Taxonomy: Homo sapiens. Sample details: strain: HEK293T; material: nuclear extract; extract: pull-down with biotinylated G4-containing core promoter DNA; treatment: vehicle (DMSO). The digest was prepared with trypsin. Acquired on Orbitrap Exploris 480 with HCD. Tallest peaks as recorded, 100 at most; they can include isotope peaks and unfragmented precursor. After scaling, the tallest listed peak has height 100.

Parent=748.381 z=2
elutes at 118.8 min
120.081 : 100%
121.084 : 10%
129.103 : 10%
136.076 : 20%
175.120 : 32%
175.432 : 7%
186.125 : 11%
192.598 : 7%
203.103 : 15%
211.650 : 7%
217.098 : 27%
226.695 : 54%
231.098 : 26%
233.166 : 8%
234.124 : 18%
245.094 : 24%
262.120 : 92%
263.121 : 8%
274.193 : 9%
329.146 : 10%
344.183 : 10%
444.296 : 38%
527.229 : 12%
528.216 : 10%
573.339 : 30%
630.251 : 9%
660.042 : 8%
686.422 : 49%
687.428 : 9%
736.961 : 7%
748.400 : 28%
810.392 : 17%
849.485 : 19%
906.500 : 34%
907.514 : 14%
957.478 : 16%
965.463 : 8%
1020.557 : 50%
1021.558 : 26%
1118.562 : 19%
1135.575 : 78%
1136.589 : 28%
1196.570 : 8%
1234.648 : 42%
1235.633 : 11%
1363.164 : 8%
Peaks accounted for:
  175.120 y1+
  444.296 y4+
  573.339 y5+
  686.422 y6+
  849.485 y7+
  906.500 y8+
  1020.557 y9+
  1135.575 y10+
  1234.648 y11+
  262.120 b2+
  1118.562 y10-NH3+
  245.094 b2-NH3+
  630.251 b6-NH3+
  234.124 a2+
  329.146 internal NVD
  120.081 immonium F
  136.076 immonium Y
  121.084 immonium F iso1
  263.121 b2+ iso1
  687.428 y6+ iso1
  1021.558 y9+ iso1
  1136.589 y10+ iso1
Best match: FNVDNGYLEGLVR
Probability: 99%
Close rivals: nothing close
Modifications: none
Molecular formula: C67H102N18O21
Share of listed intensity explained: 69%
Source protein: V-type proton ATPase subunit d 1 (ATP6V0D1, P61421)
Peptide ends: one end was not made by the enzyme
Residues the ladder does not order: F1-N2, G10-V12